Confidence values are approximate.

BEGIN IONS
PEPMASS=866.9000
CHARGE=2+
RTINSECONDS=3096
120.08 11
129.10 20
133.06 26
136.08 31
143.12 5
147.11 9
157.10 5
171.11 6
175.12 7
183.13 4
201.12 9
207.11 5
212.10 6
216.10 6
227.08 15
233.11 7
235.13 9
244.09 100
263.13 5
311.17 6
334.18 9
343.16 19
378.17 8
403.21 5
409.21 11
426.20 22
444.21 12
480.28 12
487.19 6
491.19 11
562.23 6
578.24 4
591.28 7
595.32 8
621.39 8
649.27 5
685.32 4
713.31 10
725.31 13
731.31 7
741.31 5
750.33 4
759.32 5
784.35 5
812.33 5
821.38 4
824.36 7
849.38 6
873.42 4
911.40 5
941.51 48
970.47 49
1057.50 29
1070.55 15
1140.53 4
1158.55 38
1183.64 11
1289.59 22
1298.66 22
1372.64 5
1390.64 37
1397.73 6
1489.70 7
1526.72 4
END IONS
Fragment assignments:
ion	m/z
immonium F	120.08
immonium Y	136.08
y1	147.11
int(VT)	201.12
a2	216.10
b2	244.09
b3	343.16
b4-H2O	426.20
b4	444.21
y4	480.28
int(PFMD)	491.19
int(PFMDA)	562.23
y7	873.42
y8	970.47
y9	1057.50
y10-H2O	1140.53
y10	1158.55
y11	1289.59
y12-H2O	1372.64
y12	1390.64
y13	1489.70
Leading candidate: DQVTMTSPFMDAYVK
Match confidence: 99%
Also possible: none in contention
Modifications: none
Chemical formula: C76H117N17O25S2
Monoisotopic mass: 1731.7848 Da
Error: +0.4 ppm
Share of listed intensity explained: 54%
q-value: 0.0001
Order not fixed by the main ion series: D1-Q2, F9-D11, A12-V14
Probably co-isolated: AVYVDLEPNVIDEVR, 2+, precursor 865.95. Ions: y1 175.12, y8 941.51, y9 1070.55, y11 1298.66, y12 1397.73

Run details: The digest was prepared with trypsin.